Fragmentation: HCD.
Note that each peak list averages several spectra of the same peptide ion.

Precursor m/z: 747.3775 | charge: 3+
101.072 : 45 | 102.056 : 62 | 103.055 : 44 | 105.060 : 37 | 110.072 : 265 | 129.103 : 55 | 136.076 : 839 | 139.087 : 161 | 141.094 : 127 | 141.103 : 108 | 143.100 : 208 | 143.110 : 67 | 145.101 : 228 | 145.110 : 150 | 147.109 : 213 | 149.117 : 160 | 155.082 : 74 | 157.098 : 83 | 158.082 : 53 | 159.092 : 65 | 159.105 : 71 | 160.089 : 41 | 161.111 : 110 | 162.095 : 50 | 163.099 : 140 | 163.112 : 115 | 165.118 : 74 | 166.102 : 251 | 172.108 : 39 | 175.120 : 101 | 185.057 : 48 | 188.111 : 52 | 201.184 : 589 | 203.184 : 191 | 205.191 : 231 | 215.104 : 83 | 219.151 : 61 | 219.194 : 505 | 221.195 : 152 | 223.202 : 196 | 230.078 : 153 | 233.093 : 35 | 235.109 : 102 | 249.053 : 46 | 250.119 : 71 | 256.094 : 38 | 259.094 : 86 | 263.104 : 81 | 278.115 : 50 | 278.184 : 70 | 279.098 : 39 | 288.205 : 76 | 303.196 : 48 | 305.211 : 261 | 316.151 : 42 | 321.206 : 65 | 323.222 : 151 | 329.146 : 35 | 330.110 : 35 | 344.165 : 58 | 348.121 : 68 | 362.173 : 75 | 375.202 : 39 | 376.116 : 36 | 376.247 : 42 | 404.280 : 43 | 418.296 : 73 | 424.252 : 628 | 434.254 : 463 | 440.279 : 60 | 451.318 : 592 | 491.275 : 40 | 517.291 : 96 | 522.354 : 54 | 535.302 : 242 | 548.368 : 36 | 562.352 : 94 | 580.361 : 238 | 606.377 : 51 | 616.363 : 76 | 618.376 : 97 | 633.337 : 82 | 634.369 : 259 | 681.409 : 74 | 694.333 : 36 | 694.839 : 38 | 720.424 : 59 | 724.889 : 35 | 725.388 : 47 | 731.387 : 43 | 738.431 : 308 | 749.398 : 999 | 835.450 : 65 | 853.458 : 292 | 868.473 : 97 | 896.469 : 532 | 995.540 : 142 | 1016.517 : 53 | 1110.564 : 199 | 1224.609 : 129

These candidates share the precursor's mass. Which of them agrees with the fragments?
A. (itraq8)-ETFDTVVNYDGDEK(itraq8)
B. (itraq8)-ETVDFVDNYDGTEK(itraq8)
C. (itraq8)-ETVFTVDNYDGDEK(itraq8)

B, i.e. (itraq8)-ETVDFVDNYDGTEK(itraq8). Looking at matched b and y ions, we get 4 for A, 14 for B and 5 for C.

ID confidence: 0.99
Peak identities:
b4 749.398
imm(Y) 136.076
y1 451.318
b5 896.469
b1 434.254
y4 738.431
y5 853.458
tag ion 305.211
b3 634.369
b2 535.302
y2 580.361
b7 1110.564
DN internal 230.078
b6 995.540
b8 1224.609
DF-CO internal 235.109
a5 868.473
b2-H2O 517.291
y2-H2O 562.352
VD internal 215.104
DF internal 263.104
b3-H2O 616.363
VDF internal 362.173
y3 681.409
NY-CO internal 250.119
y5-H2O 835.450
imm(E) 102.056
y4-H2O 720.424
y6 1016.517
a3 606.377
NY internal 278.115
b4-H2O 731.387
TVD internal 316.151
YD internal 279.098
VDN internal 329.146